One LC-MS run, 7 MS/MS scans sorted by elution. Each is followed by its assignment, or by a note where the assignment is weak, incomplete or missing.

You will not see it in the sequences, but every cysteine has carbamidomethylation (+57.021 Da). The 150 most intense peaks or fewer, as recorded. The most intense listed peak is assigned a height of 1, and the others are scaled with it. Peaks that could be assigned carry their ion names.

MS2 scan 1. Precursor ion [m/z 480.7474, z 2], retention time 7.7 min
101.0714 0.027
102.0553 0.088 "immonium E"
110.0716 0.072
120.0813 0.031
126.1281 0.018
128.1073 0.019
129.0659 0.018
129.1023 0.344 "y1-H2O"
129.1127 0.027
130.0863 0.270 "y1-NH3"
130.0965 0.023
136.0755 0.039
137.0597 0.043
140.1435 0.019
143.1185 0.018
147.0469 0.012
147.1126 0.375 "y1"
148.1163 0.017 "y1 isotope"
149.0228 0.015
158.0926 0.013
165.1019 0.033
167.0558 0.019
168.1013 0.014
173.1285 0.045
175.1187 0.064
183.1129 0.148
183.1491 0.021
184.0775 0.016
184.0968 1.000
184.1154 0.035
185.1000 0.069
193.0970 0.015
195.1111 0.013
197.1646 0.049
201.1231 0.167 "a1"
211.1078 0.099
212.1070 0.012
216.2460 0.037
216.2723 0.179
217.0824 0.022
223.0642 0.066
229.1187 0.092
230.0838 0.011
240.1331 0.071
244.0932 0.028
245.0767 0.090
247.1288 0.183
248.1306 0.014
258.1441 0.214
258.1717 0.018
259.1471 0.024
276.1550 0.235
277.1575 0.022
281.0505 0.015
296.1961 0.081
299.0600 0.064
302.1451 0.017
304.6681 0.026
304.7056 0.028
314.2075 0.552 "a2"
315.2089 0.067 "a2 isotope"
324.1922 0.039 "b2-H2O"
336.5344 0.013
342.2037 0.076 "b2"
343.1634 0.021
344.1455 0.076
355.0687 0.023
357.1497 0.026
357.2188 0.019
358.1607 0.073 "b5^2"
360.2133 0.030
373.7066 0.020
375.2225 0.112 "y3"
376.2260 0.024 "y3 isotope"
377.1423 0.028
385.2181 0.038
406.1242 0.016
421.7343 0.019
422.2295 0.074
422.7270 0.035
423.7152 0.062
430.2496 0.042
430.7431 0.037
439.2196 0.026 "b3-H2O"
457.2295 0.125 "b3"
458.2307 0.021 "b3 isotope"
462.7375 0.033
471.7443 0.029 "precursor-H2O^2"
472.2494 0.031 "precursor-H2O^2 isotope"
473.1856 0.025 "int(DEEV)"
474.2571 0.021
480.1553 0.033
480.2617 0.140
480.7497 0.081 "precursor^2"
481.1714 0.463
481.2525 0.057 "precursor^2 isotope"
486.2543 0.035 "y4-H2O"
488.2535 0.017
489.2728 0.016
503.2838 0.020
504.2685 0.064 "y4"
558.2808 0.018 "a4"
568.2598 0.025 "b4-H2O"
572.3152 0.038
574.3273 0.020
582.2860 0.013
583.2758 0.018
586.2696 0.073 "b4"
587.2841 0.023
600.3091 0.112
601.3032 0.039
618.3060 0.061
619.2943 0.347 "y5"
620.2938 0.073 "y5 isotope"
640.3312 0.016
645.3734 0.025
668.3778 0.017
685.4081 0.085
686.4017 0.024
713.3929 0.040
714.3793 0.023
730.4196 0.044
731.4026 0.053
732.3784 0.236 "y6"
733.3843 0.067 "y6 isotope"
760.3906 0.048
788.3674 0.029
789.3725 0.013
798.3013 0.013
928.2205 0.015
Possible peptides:
- K(succ)LDEEVK: 0.95

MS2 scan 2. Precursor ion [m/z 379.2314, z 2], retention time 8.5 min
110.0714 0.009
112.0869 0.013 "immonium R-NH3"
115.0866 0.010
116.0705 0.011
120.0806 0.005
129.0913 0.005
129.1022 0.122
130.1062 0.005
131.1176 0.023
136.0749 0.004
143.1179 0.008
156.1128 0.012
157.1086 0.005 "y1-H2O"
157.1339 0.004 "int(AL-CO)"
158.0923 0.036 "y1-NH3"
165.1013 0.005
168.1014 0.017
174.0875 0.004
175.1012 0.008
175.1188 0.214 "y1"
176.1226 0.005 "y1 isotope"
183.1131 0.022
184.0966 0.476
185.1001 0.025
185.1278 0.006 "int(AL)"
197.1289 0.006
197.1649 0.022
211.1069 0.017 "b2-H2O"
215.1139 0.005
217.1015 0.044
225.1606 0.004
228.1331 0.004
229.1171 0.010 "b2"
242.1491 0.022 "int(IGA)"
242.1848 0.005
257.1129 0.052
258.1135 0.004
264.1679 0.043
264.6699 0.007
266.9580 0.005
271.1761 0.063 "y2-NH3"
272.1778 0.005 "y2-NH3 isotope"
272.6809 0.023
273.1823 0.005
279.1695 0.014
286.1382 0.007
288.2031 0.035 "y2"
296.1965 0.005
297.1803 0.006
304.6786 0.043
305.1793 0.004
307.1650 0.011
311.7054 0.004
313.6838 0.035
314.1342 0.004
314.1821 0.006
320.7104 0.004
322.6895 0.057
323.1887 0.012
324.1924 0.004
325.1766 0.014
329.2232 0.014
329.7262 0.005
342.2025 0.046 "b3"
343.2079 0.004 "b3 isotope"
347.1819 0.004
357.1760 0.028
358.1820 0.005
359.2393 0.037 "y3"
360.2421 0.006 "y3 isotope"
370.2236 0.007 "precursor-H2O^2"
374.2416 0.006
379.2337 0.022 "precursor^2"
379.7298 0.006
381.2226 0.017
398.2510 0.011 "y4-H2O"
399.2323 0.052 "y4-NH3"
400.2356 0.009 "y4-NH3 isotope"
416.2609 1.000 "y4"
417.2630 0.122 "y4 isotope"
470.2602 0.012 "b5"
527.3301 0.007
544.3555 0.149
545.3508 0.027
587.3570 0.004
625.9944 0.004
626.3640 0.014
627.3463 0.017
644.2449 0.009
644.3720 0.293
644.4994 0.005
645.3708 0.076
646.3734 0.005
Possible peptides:
- EVIGALR: 0.35
- EVLGALR: 0.35
- something else: 0.30

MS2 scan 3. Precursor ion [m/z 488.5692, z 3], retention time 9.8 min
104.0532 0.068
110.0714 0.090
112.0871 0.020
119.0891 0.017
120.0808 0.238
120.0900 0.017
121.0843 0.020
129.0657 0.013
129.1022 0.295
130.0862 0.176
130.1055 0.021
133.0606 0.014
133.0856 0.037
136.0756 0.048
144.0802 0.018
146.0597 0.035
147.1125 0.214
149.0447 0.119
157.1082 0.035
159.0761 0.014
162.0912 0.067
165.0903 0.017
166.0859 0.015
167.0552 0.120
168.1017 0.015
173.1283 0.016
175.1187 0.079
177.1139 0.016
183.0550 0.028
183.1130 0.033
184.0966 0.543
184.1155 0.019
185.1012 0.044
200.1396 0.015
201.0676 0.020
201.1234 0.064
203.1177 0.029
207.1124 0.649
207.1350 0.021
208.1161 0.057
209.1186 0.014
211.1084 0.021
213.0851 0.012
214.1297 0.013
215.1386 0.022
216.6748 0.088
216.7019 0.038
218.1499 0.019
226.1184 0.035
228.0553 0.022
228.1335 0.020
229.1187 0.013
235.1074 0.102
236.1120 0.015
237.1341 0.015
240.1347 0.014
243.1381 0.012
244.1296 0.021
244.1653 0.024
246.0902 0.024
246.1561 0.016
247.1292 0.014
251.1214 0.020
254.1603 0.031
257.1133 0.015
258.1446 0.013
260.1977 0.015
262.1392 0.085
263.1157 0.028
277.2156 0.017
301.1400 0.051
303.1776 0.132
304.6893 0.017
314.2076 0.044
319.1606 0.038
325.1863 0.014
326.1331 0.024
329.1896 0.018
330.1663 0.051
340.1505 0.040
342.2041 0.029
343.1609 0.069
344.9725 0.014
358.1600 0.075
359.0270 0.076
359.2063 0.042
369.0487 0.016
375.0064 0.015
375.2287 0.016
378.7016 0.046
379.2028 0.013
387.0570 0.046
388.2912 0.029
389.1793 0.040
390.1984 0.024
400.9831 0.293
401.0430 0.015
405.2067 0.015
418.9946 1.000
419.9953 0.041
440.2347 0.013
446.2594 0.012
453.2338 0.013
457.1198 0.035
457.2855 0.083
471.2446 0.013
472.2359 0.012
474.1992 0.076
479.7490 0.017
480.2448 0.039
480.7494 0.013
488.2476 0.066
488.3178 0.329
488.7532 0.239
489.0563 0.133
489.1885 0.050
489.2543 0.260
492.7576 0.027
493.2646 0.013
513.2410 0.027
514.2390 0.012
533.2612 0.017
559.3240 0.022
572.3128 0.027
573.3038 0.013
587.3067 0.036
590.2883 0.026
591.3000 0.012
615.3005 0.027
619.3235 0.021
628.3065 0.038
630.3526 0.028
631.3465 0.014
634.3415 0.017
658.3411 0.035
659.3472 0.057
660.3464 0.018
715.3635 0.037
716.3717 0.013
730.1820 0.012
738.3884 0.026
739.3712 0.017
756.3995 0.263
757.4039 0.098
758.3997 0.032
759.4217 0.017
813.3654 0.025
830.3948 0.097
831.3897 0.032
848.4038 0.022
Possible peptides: not identified
A peptide near this m/z would explain some peaks: RPWFAGDK, 2+, precursor 488.75. Ions: y1 147.1125, b2 254.1603, y2 262.1392, y3 319.1606, y4 390.1984, b4 587.3067, b5 658.3411, b6 715.3635, b7 830.3948

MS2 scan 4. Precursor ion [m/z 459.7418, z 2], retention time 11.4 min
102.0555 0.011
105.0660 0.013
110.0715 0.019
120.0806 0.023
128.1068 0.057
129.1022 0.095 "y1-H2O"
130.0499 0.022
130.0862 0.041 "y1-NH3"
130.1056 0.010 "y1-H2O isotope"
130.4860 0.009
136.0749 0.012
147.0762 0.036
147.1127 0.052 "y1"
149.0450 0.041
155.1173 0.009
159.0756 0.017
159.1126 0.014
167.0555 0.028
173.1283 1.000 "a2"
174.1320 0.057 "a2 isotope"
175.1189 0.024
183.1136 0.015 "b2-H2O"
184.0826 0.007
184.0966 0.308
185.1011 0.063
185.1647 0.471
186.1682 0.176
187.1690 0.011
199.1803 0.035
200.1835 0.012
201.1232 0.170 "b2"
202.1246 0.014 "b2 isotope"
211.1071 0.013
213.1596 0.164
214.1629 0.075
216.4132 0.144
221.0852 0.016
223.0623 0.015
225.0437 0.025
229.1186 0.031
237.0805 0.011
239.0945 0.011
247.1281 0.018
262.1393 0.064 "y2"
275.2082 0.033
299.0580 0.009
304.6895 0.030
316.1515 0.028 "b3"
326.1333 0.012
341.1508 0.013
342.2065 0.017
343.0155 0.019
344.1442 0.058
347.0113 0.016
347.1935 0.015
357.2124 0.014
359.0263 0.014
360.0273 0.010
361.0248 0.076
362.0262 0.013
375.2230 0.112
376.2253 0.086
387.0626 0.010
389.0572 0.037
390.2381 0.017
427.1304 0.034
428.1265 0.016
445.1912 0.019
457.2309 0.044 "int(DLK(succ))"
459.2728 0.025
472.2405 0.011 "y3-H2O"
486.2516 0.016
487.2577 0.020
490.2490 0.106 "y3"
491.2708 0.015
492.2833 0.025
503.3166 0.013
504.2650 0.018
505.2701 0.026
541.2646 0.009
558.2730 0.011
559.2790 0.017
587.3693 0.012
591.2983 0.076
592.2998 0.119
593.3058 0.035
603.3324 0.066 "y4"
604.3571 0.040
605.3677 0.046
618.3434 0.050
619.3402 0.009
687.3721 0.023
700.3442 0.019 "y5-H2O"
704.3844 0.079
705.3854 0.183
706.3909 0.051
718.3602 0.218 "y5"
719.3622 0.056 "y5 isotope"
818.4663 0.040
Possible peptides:
- SIDLK(succ)DK: 0.80
- something else: 0.20

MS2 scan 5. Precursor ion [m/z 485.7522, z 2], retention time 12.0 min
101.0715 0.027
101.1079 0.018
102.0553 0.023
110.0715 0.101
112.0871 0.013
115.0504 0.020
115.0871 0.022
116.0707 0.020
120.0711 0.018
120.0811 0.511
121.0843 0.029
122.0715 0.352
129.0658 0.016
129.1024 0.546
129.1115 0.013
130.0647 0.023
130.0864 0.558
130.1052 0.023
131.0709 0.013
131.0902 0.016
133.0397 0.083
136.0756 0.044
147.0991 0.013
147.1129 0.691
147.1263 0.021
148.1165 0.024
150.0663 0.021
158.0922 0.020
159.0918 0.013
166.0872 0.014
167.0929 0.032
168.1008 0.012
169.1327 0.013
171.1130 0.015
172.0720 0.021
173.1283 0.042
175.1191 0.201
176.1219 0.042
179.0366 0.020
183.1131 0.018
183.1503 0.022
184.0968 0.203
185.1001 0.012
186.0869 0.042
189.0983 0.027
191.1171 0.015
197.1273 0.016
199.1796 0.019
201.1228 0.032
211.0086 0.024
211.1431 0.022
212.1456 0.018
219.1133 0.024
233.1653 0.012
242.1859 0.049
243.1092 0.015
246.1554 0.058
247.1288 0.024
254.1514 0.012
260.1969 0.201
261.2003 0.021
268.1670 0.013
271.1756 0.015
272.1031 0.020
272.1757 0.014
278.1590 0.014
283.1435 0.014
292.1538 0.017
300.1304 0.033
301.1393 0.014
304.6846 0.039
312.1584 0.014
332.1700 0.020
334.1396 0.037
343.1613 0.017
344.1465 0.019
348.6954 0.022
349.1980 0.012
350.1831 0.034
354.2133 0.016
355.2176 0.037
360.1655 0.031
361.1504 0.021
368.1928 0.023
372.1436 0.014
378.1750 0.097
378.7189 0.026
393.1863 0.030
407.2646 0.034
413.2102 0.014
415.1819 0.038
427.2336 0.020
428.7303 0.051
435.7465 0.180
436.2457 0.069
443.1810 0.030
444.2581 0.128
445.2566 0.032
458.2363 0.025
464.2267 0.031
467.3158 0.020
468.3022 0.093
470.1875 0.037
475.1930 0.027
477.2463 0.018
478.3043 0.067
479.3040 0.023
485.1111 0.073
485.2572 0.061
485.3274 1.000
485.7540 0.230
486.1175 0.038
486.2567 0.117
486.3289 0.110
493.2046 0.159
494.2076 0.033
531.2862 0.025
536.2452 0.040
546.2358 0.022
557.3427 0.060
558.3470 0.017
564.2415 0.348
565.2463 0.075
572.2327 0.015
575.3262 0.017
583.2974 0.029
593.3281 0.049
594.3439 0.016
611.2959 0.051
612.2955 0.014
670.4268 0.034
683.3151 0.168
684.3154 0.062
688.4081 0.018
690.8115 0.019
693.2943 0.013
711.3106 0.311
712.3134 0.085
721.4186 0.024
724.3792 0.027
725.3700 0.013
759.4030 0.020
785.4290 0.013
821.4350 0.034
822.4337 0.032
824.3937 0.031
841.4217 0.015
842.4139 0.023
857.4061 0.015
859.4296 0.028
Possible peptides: unknown

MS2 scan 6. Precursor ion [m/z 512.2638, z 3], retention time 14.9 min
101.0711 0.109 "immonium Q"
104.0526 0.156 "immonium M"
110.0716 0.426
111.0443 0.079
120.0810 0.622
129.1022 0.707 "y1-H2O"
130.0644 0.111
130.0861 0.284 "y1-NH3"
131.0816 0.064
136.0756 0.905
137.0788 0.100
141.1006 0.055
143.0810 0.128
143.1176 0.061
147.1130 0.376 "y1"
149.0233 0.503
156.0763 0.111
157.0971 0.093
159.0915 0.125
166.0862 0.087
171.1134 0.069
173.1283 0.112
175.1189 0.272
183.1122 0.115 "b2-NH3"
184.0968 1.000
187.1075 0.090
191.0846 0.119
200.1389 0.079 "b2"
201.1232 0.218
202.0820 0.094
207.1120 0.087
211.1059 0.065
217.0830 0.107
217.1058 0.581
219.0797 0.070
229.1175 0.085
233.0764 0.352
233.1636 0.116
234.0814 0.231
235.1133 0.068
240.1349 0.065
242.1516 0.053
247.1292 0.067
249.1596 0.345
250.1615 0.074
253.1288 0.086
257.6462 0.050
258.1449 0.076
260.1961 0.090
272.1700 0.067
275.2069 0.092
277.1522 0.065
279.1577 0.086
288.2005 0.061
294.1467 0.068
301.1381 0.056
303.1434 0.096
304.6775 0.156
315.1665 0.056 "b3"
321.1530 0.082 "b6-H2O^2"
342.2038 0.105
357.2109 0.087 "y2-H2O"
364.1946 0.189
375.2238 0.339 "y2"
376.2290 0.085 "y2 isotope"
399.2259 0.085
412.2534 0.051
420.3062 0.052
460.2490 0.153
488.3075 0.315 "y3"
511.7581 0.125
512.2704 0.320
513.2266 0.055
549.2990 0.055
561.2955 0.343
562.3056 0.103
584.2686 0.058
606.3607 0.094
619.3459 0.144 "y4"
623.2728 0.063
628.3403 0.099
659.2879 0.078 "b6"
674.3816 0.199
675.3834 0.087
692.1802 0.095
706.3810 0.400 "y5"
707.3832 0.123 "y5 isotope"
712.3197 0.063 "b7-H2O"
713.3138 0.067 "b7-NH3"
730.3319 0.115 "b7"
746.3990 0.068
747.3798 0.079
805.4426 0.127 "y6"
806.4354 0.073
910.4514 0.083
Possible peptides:
- AKDEQSAVSMLK(succ)K: 0.99

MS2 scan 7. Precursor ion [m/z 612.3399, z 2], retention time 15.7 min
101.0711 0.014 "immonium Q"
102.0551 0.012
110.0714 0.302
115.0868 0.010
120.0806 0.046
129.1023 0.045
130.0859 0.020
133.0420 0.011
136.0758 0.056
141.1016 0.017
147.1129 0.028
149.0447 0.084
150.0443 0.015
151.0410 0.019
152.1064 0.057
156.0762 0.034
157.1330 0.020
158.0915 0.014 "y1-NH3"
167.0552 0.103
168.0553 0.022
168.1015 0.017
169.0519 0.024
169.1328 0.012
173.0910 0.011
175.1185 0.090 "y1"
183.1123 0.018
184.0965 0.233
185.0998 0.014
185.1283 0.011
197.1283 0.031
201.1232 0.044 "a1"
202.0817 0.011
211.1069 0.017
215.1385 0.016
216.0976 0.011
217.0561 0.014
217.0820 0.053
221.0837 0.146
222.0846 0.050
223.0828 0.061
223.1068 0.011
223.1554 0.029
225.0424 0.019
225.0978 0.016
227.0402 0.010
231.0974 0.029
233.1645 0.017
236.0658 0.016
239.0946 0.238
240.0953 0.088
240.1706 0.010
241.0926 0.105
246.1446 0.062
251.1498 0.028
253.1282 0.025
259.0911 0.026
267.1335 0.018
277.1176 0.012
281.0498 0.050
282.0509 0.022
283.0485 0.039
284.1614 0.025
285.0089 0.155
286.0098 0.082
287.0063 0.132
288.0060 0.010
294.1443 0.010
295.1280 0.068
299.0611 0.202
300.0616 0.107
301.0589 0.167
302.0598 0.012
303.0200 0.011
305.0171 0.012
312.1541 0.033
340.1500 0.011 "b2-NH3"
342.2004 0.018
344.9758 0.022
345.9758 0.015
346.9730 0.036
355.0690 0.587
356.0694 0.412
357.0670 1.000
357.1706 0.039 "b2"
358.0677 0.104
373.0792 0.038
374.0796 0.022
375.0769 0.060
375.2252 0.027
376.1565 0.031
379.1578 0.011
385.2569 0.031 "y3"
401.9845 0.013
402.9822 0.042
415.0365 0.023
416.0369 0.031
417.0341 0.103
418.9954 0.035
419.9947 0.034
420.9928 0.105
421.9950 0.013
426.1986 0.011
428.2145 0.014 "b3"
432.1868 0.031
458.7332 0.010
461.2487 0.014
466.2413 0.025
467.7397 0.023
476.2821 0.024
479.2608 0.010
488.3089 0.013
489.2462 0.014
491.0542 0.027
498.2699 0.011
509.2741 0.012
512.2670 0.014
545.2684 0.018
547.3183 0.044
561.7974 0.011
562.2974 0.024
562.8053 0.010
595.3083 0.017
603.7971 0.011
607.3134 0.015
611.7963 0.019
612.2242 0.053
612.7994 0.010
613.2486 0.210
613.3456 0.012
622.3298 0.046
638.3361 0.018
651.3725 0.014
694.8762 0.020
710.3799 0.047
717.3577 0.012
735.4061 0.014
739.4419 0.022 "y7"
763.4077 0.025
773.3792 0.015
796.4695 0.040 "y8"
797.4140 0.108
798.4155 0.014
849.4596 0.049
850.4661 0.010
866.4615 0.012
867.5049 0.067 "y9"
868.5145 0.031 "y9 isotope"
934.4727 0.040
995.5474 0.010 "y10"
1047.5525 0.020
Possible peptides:
- K(succ)QAGPASVPLR: 0.25
- something else: 0.75

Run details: The specimen is from Mus musculus. The study asks how lysine succinylation of brain proteins changes after intracerebral hemorrhage in mice. Hemorrhage was induced by collagenase injection into the left striatum, with saline-injected sham controls. Brain tissue was taken 3 days later for label-free quantitative succinylproteomics, with three biological replicates per group. Brain tissue lysed in urea buffer with nicotinamide and trichostatin A, trypsin-digested, succinyllysine peptides enriched with antibody beads, C18 ZipTip desalting; EASY-nLC 1200 reverse-phase gradient, Q Exactive HF(-X) data-dependent HCD, label-free quantification. Conditions of this sample: strain: C57BL/6; material: brain tissue; treatment: sham (saline injection); time: 3 days after surgery; extract: succinyllysine-enriched peptides. The digest was prepared with trypsin. Spectra from Q Exactive HF, fragmentation method HCD.